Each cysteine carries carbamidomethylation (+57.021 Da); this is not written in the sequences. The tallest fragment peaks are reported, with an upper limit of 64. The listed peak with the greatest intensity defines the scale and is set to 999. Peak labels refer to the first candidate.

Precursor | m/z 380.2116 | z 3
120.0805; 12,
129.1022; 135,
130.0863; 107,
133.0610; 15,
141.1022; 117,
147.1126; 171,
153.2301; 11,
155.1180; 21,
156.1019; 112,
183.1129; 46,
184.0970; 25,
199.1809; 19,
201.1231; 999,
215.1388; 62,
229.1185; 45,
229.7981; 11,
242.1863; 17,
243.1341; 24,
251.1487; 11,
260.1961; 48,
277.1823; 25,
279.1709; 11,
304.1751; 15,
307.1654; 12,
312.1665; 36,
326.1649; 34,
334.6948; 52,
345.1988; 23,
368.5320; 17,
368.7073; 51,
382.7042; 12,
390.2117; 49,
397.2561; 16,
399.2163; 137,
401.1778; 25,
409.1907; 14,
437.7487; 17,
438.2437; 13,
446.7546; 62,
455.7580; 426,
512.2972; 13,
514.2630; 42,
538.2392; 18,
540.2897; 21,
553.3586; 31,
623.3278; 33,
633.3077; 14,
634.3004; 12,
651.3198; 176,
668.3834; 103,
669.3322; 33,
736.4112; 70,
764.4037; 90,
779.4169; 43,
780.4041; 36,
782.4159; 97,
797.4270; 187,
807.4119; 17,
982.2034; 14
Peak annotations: 147.1126 (y1), 260.1961 (y2), 397.2561 (y3), 553.3586 (y4), 277.1823 (y4++), 668.3834 (y5), 334.6948 (y5++), 797.4270 (y6), 399.2163 (y6++), 455.7580 (y7++), 304.1751 (y7+++), 512.2972 (y8++), 229.1185 (b2), 129.1022 (y1-H2O), 130.0863 (y1-NH3), 242.1863 (y2-H2O), 779.4169 (y6-H2O), 780.4041 (y6-NH3), 390.2117 (y6-H2O++), 446.7546 (y7-H2O++), 201.1231 (a2), 215.1388 (internal IE-CO), 243.1341 (internal IE), 251.1487 (internal HL), 401.1778 (internal EDR), 409.1907 (internal DRH), 514.2630 (internal IEDR), 538.2392 (internal EDRH)
Proposed sequence: DIIEDRHLK
Confidence in the match: very strong, 99%
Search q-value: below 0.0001; Protein: Midasin (LOC113494871, A0A7E5VLK3); Measured neutral mass: 1137.613 Da

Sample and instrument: Source organism: Trichoplusia ni. Recorded for this sample: strain: High Five cells; material: purified recombinant human UBR4/KCMF1/CALM1 complex with copurified insect proteins; extract: HisTrap affinity and size-exclusion purification. Digest: trypsin. Note that the data were acquired on Orbitrap Exploris 480 with HCD fragmentation.